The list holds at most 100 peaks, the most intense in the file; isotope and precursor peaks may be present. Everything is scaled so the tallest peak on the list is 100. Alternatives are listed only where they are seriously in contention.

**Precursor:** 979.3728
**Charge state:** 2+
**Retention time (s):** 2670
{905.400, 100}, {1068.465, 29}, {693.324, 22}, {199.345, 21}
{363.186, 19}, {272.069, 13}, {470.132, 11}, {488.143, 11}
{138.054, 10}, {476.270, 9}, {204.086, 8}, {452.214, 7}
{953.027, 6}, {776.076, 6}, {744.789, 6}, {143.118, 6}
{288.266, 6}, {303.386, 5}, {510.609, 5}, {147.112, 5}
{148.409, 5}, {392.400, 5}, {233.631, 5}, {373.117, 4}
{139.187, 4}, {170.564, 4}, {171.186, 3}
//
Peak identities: 147.112 = y(1) +K, 363.186 = y(3) +SE, 476.270 = y(4) +I, 693.324 = y(6) +GC[+57.0215], 905.400 = y(8) +PD, 1068.465 = y(9) +Y, 272.069 = b(2) +C[+57.0215]Q[-17.0265], 373.117 = b(3) +T, 488.143 = b(4) +D, 470.132 = b(4)-H2O
Peptide: C[+57.0215]Q[-17.0265]TDC[+57.0215]QNYPDGC[+57.0215]ISEK - moderate, 75%; else another sequence or form - very weak, 25%
Observed mass: 1956.731 Da

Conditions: organism=Schistosoma mansoni. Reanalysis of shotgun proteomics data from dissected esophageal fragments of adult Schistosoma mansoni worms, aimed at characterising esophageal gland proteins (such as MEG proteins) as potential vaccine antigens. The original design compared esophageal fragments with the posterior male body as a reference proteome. Conditions of this sample: material: esophageal fragment of adult worm; time: adult, 45 days after mouse infection. The protease here was trypsin. MS/MS acquired on Q Exactive HF.